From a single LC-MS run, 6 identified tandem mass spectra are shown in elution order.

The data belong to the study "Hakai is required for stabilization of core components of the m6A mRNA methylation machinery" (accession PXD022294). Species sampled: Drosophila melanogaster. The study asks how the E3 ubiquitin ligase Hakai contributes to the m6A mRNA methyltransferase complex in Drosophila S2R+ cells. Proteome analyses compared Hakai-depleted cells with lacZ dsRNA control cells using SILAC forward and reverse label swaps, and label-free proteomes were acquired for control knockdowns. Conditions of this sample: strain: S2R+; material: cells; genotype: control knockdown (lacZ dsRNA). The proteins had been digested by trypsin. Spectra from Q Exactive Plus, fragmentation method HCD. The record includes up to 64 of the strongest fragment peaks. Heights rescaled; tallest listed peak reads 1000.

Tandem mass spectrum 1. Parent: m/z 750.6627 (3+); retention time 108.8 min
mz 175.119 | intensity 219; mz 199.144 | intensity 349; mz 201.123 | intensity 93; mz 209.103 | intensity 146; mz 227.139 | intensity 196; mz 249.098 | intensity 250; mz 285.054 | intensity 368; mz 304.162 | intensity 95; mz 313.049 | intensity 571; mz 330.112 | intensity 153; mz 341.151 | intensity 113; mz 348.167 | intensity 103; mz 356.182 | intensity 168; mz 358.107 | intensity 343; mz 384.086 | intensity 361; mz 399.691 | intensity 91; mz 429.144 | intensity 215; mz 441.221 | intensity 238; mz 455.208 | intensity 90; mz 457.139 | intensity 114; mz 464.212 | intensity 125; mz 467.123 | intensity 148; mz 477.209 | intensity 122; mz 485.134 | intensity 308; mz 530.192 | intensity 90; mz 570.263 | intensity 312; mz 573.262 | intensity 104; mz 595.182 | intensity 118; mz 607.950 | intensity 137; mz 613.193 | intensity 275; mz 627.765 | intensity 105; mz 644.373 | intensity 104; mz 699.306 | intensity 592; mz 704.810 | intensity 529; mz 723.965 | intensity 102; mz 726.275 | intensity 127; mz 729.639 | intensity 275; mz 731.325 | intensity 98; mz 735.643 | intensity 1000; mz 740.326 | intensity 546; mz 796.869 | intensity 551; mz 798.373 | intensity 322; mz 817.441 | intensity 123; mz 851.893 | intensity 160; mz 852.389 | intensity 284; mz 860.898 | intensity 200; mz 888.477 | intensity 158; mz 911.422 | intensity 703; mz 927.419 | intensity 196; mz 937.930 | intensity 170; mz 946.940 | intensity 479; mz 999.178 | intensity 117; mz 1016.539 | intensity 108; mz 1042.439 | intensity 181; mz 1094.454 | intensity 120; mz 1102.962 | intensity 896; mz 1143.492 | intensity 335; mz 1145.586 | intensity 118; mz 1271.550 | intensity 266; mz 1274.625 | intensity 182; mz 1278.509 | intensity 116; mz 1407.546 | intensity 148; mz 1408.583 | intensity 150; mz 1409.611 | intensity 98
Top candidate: C[Nethylmaleimide]EATQLAHQTDEVEEHER [firm]
Residues the ladder does not order: C1-E2
Annotation:
175.119 → y1
209.103 → int(AH)
304.162 → y2
330.112 → a2
341.151 → y5-H2O++
358.107 → b2
399.691 → y6++
429.144 → b3
441.221 → y3
455.208 → y7-H2O++
464.212 → y7++
530.192 → b4
570.263 → y4
607.950 → y15+++
627.765 → y10-NH3++
699.306 → y5
704.810 → y11++
731.325 → y12-H2O++
740.326 → y12++
796.869 → y13++
798.373 → y6
851.893 → y14-H2O++
852.389 → y14-NH3++
860.898 → y14++
911.422 → y15++
927.419 → y7
937.930 → y16-H2O++
946.940 → y16++
1042.439 → y8
1143.492 → y9
1271.550 → y10

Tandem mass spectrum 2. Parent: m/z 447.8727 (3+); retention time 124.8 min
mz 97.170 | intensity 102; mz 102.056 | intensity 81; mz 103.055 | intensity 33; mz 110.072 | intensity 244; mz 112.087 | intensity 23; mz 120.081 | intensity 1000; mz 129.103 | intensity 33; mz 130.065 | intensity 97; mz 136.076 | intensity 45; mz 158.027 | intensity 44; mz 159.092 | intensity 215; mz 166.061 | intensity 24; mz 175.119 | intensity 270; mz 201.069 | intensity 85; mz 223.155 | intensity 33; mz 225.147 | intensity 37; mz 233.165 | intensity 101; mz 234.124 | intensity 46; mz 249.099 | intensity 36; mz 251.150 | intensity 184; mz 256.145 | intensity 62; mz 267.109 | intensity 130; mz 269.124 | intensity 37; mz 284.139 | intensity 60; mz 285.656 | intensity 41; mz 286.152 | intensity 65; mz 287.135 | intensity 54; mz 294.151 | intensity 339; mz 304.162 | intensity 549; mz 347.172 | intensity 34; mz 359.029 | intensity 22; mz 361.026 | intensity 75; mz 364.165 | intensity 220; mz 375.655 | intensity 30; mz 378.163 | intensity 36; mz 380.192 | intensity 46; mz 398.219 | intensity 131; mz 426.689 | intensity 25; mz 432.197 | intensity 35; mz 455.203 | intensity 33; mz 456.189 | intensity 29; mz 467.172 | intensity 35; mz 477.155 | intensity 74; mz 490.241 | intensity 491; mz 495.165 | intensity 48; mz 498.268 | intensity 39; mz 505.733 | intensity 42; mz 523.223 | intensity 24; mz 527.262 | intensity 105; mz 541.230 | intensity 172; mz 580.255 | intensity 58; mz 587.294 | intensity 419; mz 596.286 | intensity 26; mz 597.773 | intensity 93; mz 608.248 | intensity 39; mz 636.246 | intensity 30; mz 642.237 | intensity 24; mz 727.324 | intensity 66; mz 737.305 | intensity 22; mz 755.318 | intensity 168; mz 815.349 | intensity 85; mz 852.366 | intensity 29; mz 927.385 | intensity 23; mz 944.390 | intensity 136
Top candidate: FLHEC[Nethylmaleimide]PWER [firm]
Residues the ladder does not order: none
Annotation:
102.056 → Imm-E
110.072 → Imm-H
112.087 → Imm-R-NH3
120.081 → Imm-F
159.092 → Imm-W
175.119 → y1
223.155 → int(LH-CO)
233.165 → a2
249.099 → int(HE-H2O)
251.150 → int(LH)
256.145 → int(PW-CO)
267.109 → int(HE)
284.139 → int(PW)
286.152 → y2-H2O
287.135 → y2-NH3
294.151 → y4++
304.162 → y2
378.163 → b5++
380.192 → int(LHE)
398.219 → b3
426.689 → b6++
477.155 → int(HEC[Nethylmaleimide]-H2O)
490.241 → y3
495.165 → int(HEC[Nethylmaleimide])
527.262 → b4
541.230 → y7++
587.294 → y4
597.773 → y8++
608.248 → int(LHEC[Nethylmaleimide])
727.324 → a5
737.305 → b5-H2O
755.318 → b5
815.349 → y5
852.366 → b6
944.390 → y6

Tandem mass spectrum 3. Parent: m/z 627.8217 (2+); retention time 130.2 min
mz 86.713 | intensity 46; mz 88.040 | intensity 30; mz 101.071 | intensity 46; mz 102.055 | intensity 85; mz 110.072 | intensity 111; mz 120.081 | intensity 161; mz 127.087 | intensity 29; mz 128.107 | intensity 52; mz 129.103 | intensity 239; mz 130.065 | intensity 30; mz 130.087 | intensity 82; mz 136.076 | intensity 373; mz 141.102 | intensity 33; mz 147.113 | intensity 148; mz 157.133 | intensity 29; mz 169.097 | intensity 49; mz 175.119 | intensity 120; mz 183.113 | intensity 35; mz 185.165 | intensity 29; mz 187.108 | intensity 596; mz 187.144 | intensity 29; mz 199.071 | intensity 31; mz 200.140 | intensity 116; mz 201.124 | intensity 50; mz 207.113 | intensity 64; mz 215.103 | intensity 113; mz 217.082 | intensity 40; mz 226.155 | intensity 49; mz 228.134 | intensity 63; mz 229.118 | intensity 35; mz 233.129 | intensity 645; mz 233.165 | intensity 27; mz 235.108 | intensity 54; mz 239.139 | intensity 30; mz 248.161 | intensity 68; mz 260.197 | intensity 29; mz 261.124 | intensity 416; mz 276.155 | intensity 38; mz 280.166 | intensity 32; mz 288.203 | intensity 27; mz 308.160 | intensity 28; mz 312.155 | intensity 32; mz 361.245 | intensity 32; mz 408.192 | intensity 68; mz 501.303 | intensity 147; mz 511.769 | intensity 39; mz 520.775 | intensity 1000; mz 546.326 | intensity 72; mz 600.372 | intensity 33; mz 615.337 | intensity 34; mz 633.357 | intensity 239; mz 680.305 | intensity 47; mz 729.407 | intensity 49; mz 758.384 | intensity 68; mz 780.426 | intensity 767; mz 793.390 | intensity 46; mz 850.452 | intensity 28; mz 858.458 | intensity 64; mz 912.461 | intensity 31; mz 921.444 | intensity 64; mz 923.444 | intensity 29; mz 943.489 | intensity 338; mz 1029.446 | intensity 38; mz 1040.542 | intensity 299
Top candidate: DVPYFSGQLTK [firm]
Residues the ladder does not order: D1-V2, G7-Q8
Annotation:
88.040 → a1
101.071 → Imm-Q
120.081 → Imm-F
129.103 → y1-H2O
130.087 → y1-NH3
136.076 → Imm-Y
147.113 → y1
187.108 → a2
207.113 → int(FS-CO)
215.103 → b2
233.129 → int(PY-CO)
235.108 → int(FS)
248.161 → y2
261.124 → int(PY)
312.155 → b3
361.245 → y3
408.192 → int(PYF)
511.769 → y9-H2O++
520.775 → y9++
546.326 → y5
633.357 → y6
680.305 → int(PYFSGQ)
780.426 → y7
943.489 → y8
1040.542 → y9

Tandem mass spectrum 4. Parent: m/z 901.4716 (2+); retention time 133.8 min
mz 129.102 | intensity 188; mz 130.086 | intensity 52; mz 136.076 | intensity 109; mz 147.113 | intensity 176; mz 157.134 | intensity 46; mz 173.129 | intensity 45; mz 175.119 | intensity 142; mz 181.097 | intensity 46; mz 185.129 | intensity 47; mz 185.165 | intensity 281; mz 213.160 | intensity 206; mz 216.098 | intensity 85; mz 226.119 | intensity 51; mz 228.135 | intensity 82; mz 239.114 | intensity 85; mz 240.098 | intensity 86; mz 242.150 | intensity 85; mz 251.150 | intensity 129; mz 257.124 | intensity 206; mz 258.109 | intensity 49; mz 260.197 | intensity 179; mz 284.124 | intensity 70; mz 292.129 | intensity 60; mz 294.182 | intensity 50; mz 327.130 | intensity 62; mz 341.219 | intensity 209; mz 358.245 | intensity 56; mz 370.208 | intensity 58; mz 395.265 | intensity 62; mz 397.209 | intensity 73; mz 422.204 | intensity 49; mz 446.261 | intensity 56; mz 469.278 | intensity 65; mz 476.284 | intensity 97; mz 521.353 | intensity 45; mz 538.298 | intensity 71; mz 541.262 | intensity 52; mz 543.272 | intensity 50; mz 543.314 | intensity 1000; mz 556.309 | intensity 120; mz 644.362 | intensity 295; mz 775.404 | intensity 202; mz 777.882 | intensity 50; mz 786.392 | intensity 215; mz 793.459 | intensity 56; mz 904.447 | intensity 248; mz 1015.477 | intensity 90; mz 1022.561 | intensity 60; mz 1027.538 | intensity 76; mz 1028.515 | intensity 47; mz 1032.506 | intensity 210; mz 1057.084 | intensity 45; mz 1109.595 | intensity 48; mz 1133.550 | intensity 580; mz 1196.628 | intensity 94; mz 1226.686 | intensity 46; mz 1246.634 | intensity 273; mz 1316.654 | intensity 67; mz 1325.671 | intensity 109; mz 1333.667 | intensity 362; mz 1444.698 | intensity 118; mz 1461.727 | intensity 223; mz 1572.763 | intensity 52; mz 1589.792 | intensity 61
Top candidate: VLQQSLTQEMTPGELK [firm]
Residues the ladder does not order: V1-L2, G13-E14
Annotation:
129.102 → y1-H2O
130.086 → y1-NH3
147.113 → y1
185.165 → a2
213.160 → b2
216.098 → int(QS)
240.098 → int(QE-H2O)
242.150 → int(LQ)
257.124 → int(QQ)
258.109 → int(QE)
260.197 → y2
284.124 → int(PGE)
341.219 → b3
370.208 → int(LQQ)
397.209 → int(PGEL)
446.261 → y4
469.278 → b4
538.298 → b5-H2O
543.314 → y5
556.309 → b5
644.362 → y6
775.404 → y7
786.392 → y14-H2O++
904.447 → y8
1015.477 → y9-NH3
1027.538 → b9
1032.506 → y9
1133.550 → y10
1246.634 → y11
1333.667 → y12
1444.698 → y13-NH3
1461.727 → y13
1572.763 → y14-NH3
1589.792 → y14

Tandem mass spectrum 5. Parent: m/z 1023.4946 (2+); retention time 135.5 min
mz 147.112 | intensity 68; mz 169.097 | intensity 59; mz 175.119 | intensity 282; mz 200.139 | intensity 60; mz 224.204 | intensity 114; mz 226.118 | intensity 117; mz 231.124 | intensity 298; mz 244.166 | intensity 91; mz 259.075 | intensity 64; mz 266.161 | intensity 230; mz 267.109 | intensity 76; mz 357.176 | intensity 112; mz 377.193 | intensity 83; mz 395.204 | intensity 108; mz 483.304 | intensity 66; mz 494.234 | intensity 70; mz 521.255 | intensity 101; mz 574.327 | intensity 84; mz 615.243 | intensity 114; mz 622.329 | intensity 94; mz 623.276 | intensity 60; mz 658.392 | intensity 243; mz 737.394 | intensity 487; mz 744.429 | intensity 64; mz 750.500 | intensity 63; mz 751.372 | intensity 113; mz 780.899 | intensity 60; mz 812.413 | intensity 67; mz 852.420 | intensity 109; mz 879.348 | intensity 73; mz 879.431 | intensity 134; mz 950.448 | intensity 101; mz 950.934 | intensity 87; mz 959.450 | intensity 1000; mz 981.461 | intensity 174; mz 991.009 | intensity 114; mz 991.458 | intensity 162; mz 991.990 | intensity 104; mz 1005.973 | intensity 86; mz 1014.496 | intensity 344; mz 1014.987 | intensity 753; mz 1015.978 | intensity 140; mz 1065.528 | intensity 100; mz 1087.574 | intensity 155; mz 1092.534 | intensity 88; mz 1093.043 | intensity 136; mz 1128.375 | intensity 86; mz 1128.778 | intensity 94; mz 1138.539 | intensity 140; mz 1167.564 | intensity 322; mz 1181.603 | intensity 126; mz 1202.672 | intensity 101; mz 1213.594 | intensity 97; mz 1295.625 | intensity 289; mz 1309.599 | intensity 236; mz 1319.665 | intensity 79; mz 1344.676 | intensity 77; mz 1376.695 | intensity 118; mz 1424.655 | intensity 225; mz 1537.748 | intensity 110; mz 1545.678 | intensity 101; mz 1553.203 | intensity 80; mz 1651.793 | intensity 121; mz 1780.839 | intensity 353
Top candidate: KHENLEQSVEDYANTIR [firm]
Residues the ladder does not order: S8-V9, A13-I16
Annotation:
175.119 → y1
266.161 → b2
267.109 → int(HE)
357.176 → int(ENL)
377.193 → b3-H2O
395.204 → b3
494.234 → int(HENL)
574.327 → y5
622.329 → b5
737.394 → y6
751.372 → b6
852.420 → y7
879.431 → b7
950.448 → y16-H2O++
950.934 → y16-NH3++
959.450 → y16++
981.461 → y8
1014.496 → prec-H2O++
1014.987 → prec-NH3++
1065.528 → b9
1167.564 → y10
1295.625 → y11
1309.599 → b11
1424.655 → y12
1537.748 → y13
1651.793 → y14
1780.839 → y15

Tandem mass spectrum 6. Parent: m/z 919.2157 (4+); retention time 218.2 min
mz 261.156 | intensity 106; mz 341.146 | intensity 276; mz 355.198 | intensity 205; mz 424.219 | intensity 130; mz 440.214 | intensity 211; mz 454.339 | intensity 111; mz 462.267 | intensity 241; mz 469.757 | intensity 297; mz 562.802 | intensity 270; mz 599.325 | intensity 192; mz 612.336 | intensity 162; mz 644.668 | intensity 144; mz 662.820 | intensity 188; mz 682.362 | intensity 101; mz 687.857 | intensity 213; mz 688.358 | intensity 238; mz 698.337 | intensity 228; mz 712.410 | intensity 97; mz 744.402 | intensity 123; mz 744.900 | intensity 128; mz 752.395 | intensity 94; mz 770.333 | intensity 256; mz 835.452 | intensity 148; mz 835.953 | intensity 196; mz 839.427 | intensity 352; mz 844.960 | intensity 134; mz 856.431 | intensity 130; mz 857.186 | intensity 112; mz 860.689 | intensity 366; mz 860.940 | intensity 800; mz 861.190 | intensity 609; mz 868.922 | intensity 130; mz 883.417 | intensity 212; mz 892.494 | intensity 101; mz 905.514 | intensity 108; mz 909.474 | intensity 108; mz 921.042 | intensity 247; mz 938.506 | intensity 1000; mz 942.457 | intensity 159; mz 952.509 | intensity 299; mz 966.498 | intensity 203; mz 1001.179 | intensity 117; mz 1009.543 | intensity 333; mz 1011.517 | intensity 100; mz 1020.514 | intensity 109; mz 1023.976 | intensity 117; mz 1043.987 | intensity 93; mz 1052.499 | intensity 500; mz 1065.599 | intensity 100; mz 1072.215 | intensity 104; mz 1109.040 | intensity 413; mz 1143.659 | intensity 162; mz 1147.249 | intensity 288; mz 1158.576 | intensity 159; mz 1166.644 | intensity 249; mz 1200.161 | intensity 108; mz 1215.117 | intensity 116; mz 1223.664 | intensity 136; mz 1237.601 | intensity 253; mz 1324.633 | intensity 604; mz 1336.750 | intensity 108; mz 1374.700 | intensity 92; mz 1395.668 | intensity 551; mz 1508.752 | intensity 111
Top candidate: SFPQDVSQDLKLVLGYFNNLASC[Nethylmaleimide]APELHSSIR [firm]
Residues the ladder does not order: S1-F2, P3-Q4, D5-K11, G15-Y16, P25-E26, S29-R32
Annotation:
341.146 → int(PQD)
440.214 → int(PQDV)
454.339 → int(LKLV)
462.267 → y4
469.757 → y8++
599.325 → y5
662.820 → y11++
698.337 → y12++
712.410 → y6
860.689 → y30++++
860.940 → y30++++ iso1
861.190 → y30++++ iso2
868.922 → y15++
938.506 → y8
942.457 → y16++
1009.543 → y9
1043.987 → y18-NH3++
1052.499 → y18++
1072.215 → y28+++
1109.040 → y19++
1147.249 → y30+++
1158.576 → y20++
1215.117 → y21++
1237.601 → y10
1324.633 → y11
1395.668 → y12
1508.752 → y13